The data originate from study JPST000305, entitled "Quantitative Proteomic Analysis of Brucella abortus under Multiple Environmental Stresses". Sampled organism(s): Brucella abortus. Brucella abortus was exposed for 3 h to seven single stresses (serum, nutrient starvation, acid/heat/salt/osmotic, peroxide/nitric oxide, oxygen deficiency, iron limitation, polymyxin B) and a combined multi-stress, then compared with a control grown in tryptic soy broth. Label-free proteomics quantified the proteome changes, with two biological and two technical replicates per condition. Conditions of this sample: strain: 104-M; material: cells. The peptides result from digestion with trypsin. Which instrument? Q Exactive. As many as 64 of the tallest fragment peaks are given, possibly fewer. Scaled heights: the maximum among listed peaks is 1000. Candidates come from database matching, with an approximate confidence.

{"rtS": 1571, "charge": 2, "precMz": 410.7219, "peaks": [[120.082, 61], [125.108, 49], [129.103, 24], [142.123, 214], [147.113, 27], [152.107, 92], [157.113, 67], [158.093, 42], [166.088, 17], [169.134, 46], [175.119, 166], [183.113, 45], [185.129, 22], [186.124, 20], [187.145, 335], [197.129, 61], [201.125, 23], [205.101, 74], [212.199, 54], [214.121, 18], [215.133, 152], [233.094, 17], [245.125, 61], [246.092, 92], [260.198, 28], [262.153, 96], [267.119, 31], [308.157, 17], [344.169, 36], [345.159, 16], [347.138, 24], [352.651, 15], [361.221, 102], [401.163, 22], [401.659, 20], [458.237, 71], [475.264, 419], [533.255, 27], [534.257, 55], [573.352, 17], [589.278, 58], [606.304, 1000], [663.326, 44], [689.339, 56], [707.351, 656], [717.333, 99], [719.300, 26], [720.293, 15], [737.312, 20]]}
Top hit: LTMNVSR, 0.99
Mods: none
Formula: C33H61N11O11S
Explained intensity: 71%
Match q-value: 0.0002
Protein: Oligopeptide transport system permease protein OppC (BruAb2_0687, Q577U0)
Protein's organism: Brucella abortus
Order taken from the database: none
Peak labels: 158.093 is y(1)-NH3, 175.119 is y(1), 186.124 is internal NV-CO, 187.145 is a(2), 197.129 is b(2)-H2O, 205.101 is internal TM-CO, 214.121 is internal NV, 233.094 is internal TM, 245.125 is y(2)-NH3, 246.092 is internal MN, 262.153 is y(2), 345.159 is internal MNV, 347.138 is internal TMN, 361.221 is y(3), 458.237 is y(4)-NH3, 475.264 is y(4), 589.278 is y(5)-NH3, 606.304 is y(5), 689.339 is y(6)-H2O, 707.351 is y(6)